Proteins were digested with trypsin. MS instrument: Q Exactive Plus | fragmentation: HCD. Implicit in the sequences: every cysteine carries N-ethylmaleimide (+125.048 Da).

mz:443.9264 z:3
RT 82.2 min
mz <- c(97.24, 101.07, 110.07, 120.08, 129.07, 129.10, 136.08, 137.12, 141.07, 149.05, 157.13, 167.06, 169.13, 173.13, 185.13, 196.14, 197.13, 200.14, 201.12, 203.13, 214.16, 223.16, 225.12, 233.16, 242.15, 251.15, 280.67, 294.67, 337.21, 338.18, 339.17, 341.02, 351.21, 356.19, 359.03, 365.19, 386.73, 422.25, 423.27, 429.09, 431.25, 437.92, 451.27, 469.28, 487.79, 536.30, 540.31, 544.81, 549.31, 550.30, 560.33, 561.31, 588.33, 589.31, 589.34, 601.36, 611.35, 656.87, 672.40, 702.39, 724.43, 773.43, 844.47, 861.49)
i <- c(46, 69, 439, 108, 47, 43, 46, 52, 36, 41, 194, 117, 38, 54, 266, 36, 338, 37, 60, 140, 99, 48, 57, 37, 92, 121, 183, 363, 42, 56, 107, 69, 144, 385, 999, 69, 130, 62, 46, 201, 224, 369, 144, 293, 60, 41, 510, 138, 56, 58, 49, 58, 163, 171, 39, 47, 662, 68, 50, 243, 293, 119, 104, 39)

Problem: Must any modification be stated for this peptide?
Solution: Yes. Modification entry: a heavy SILAC label on R12.

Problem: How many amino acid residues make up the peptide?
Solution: Peptide length = 12 residues.

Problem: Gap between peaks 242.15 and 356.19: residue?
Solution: The spacing comes out at 114.04. That corresponds to asparagine (N), residue mass 114.04.

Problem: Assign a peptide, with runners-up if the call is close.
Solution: QLNLHLAALNGR(+10.01)
Conf.: 99%

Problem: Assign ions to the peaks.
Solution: a1 = 101.07, imm. H = 110.07, y1 = 185.13, a2 = 214.16, int(LH-CO) = 223.16, b2-NH3 = 225.12, b2 = 242.15, int(LH) = 251.15, b5-H2O^2+ = 294.67, b3-H2O = 338.18, b3-NH3 = 339.17, b6-H2O^2+ = 351.21, b3 = 356.19, int(NLH) = 365.19, b7-H2O^2+ = 386.73, b8-H2O^2+ = 422.25, b8^2+ = 431.25, p-H2O^3+ = 437.92, b4-H2O = 451.27, b4 = 469.28, b9^2+ = 487.79, b10-NH3^2+ = 536.30, y5 = 540.31, b10^2+ = 544.81, b5-H2O = 588.33, b5-NH3 = 589.31, y11^2+ = 601.36, y6 = 611.35, b6-NH3 = 702.39, y7 = 724.43, b7-NH3 = 773.43, b8-NH3 = 844.47, b8 = 861.49

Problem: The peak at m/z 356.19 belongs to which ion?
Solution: mz=356.19; ion=b3; description=the first 3 residues (QLN), charge 1+

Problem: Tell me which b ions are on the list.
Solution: b2, b3, b4, b8, b9 and b10.